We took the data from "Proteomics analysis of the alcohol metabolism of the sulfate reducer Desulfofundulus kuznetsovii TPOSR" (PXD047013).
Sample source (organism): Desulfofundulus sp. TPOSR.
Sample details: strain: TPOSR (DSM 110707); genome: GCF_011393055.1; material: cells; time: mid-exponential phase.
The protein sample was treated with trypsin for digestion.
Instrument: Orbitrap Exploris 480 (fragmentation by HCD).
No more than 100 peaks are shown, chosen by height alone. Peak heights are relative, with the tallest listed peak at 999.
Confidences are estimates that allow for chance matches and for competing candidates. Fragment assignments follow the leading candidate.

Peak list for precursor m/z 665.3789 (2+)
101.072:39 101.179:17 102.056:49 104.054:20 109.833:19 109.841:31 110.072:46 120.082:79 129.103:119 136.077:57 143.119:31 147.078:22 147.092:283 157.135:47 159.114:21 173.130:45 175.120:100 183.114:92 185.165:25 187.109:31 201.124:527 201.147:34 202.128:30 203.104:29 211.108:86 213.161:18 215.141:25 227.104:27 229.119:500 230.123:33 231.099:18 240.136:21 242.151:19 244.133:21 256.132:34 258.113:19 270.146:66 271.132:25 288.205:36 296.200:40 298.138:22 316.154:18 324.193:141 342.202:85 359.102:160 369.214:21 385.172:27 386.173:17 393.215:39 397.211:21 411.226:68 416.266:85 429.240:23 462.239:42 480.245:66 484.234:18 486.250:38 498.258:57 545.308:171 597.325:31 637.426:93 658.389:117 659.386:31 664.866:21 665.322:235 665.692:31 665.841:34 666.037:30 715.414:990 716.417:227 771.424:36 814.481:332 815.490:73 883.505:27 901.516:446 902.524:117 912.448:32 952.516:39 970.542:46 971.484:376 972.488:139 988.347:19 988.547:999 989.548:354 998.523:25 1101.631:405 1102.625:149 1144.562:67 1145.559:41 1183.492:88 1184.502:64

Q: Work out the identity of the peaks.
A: 101.072 (imm(Q)), 102.056 (a1), 159.114 (internal-SV-CO), 175.120 (y1), 185.165 (internal-VI-CO), 187.109 (internal-SV), 201.124 (a2), 202.128 (a2 13C), 211.108 (b2-H2O), 213.161 (internal-VI), 229.119 (b2), 230.123 (b2 13C), 242.151 (internal-QI), 288.205 (y2), 324.193 (b3-H2O), 342.202 (b3), 411.226 (b4-H2O), 416.266 (y3), 429.240 (b4), 498.258 (b5-H2O), 545.308 (y4), 597.325 (b6-H2O), 658.389 (y5), 715.414 (y6), 716.417 (y6 13C), 814.481 (y7), 815.490 (y7 13C), 883.505 (y8-H2O), 901.516 (y8), 902.524 (y8 13C), 970.542 (y9-H2O), 988.547 (y9), 989.548 (y9 13C), 1101.631 (y10), 1102.625 (y10 13C)

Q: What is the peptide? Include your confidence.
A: {"EVISSVGLEQIR": 0.99}

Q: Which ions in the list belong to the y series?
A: y1, y2, y3, y4, y5, y6, y7, y8, y9 and y10.